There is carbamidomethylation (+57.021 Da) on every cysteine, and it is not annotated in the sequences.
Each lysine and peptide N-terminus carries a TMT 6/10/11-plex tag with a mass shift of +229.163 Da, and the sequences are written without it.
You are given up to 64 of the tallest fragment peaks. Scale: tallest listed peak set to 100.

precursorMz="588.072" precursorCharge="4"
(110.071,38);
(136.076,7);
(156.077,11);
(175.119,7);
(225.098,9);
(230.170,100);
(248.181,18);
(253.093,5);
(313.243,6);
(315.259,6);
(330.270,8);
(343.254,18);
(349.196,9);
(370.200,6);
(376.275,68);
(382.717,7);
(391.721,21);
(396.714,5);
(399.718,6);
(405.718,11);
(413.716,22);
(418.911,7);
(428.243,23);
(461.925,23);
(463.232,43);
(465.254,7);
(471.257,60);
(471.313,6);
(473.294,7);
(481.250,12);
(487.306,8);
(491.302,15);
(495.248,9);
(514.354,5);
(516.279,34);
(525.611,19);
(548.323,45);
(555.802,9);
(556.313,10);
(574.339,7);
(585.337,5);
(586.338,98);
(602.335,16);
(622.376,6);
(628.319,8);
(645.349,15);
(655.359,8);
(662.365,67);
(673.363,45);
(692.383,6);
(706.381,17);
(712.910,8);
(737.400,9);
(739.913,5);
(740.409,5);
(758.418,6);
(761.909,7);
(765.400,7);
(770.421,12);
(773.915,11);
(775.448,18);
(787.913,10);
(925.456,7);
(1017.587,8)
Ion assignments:
m/z 376.275: y1
m/z 491.302: y2
m/z 548.323: y3
m/z 662.365: y4
m/z 775.448: y5
m/z 712.910: y8²⁺
m/z 770.421: y9²⁺
m/z 343.254: b1
m/z 471.313: b2
m/z 586.338: b3
m/z 405.718: b5²⁺
m/z 925.456: b6
m/z 463.232: b6²⁺
m/z 428.243: b7³⁺
m/z 706.381: b8²⁺
m/z 471.257: b8³⁺
m/z 787.913: b9²⁺
m/z 525.611: b9³⁺
m/z 473.294: y2-H2O
m/z 758.418: y5-NH3
m/z 761.909: y9-NH3²⁺
m/z 655.359: b4-H2O
m/z 396.714: b5-H2O²⁺
m/z 315.259: a1
m/z 225.098: internal-SH
m/z 253.093: internal-HD
m/z 487.306: internal-KE
m/z 602.335: internal-DKE
m/z 765.400: internal-DKEY
m/z 110.071: immonium H
m/z 136.076: immonium Y
m/z 230.170: whole tag
Match: LQDSHDKEYINGDK
ID confidence: 0.99
Chemical formula: C94[13C]12H168N23[15N]3O33
Calculated mass: 2348.2581 Da
Cleavages seen: 12 of 13
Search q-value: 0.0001
Measured neutral mass: 2348.259 Da

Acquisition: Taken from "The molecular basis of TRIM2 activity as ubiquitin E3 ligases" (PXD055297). Species in the dataset: Homo sapiens and Mus musculus. Experimental condition: method: TMT isobaric labelling, high pH reversed-phase fractionation, nanoLC-MS/MS DDA; fraction: fraction 11. Digestion protease: trypsin. The experiment used HCD for fragmentation.